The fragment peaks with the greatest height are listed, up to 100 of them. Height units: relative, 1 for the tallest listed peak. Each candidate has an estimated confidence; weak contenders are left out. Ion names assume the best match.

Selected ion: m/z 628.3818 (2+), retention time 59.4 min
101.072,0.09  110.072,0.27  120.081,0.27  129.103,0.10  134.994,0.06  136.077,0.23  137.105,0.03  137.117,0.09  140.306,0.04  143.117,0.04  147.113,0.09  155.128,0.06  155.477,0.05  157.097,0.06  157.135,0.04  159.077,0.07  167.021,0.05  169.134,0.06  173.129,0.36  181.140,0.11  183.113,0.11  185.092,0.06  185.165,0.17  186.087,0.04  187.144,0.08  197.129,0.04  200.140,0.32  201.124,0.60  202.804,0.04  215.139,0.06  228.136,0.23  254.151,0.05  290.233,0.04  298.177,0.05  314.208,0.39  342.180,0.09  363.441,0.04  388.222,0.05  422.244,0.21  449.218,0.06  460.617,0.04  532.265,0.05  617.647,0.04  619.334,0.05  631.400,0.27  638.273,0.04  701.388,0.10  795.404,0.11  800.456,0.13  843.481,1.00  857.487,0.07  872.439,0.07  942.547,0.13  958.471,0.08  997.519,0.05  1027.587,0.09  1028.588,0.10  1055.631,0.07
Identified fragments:
- y1+ +R[Label:13C(6)], 181.140
- y5+, 631.400
- y7+ +PD, 843.481
- y7++, 422.244
- y8+ +V, 942.547
- y9+ +L, 1055.631
- b2+ +SL, 201.124
- b3+ +L, 314.208
- b2-H2O+, 183.113
- a2+, 173.129
- VP-CO internal, 169.134
- IT-CO internal, 187.144
- VP internal, 197.129
- IT internal, 215.139
- VPDH internal, 449.218
- imm H, 110.072
Proposed peptides:
- SLLVPDHVITR[Label:13C(6)]	95%
Modifications: a heavy SILAC label on R11
Cleavages seen: 5 of 10
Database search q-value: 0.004
Species: Homo sapiens
Order not shown by the fragments: S1-L2, P5-D6, H7-T10

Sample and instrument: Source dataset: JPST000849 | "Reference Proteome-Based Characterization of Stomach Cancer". The material is from Homo sapiens. Digested with trypsin. Fragment spectra were generated by HCD and measured on Q Exactive.